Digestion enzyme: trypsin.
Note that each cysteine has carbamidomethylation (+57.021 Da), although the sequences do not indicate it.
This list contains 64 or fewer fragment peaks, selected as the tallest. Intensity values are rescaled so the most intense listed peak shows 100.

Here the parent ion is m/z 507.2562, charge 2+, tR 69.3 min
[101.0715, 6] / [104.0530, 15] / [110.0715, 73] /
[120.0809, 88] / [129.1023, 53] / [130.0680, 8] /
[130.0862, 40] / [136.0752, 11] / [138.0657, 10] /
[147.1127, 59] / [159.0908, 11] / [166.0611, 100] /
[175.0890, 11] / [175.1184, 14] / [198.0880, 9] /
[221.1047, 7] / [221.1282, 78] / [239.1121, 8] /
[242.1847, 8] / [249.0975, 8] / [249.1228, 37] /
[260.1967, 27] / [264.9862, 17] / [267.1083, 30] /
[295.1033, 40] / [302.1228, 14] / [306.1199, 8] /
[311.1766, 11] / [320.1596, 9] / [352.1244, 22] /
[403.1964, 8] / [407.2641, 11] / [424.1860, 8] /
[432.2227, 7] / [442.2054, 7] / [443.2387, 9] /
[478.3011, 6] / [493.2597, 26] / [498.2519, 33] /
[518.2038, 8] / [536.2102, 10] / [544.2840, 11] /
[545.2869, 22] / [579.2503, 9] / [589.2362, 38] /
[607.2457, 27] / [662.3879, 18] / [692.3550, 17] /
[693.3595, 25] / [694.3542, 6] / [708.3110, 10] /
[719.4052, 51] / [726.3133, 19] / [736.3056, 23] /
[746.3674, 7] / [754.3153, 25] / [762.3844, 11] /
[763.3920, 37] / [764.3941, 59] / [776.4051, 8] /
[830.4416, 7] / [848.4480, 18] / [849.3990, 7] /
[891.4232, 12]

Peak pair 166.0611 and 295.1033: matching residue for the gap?
The interval measures 129.0422 and matches glutamate (E), residue mass 129.0426.

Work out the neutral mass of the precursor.
1012.498 Da, found by subtracting 1.00728 from the m/z and multiplying the difference by 2.

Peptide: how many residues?
The peptide is 9 residues long.

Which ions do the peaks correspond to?
y1+: 147.1127
y2+: 260.1967
y3+: 407.2641
y4+: 478.3011
y6+: 662.3879
y7+: 719.4052
y8+: 848.4480
b1+: 166.0611
b2+: 295.1033
b3+: 352.1244
b5+: 536.2102
b6+: 607.2457
b7+: 754.3153
y1-H2O+: 129.1023
y1-NH3+: 130.0862
y2-H2O+: 242.1847
y8-H2O+: 830.4416
b5-H2O+: 518.2038
b6-H2O+: 589.2362
b7-H2O+: 736.3056
a1+: 138.0657
a2+: 267.1083
a6+: 579.2503
prec-H2O++: 498.2519
int(PSAF): 403.1964
H immonium: 110.0715
F immonium: 120.0809

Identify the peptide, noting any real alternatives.
(+27.99)-HEGPSAFLK [0.85]

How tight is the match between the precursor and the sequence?
The m/z calculates to 507.2562, so the error is +0.1 ppm.